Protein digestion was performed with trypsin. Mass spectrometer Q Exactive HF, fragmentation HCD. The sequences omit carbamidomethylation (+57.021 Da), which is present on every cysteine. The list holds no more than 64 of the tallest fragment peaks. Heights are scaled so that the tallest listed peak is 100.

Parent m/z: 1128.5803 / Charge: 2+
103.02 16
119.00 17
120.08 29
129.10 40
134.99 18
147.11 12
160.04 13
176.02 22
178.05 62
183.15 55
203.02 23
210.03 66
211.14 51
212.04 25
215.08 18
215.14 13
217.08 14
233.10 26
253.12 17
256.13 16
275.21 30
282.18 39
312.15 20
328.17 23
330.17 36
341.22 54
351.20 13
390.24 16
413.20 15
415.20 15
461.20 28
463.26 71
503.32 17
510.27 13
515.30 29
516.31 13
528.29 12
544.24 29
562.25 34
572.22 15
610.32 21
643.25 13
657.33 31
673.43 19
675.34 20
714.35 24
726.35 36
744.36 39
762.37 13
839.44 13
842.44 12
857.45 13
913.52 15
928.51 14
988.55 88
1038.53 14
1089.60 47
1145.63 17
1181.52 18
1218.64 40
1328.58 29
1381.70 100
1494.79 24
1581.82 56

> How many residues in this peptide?
Peptide length = 20 residues.

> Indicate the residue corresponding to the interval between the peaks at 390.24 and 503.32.
The spacing comes out at 113.08. That corresponds to leucine or isoleucine (L/I), residue mass 113.08.

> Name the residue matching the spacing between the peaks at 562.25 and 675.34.
Difference 113.09, in line with leucine or isoleucine (L/I) (residue mass 113.08).

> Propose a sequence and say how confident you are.
MTLDTLSIYETPSMGLLDKK
Match confidence: 0.99

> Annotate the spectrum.
y1-H2O+: 129.10
y1+: 147.11
b2-H2O+: 215.08
int. TL: 215.14
int. DT: 217.08
b2+: 233.10
y2+: 275.21
int. TLD-H2O: 312.15
b3-H2O+: 328.17
int. TLD: 330.17
y3+: 390.24
b4+: 461.20
y4+: 503.32
b5+: 562.25
b6-H2O+: 657.33
y6+: 673.43
b6+: 675.34
b7-H2O+: 744.36
b7+: 762.37
y15-NH3++: 839.44
b8-H2O+: 857.45
y9+: 988.55
y10+: 1089.60
y11+: 1218.64
y12+: 1381.70
y13+: 1494.79
y14+: 1581.82

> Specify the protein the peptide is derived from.
Eukaryotic translation initiation factor 3 subunit B (Eif3b, Q8JZQ9), residues 430 to 449.

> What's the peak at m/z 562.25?
m/z 562.25 = b5+; the first 5 residues (MTLDT), charge 1+.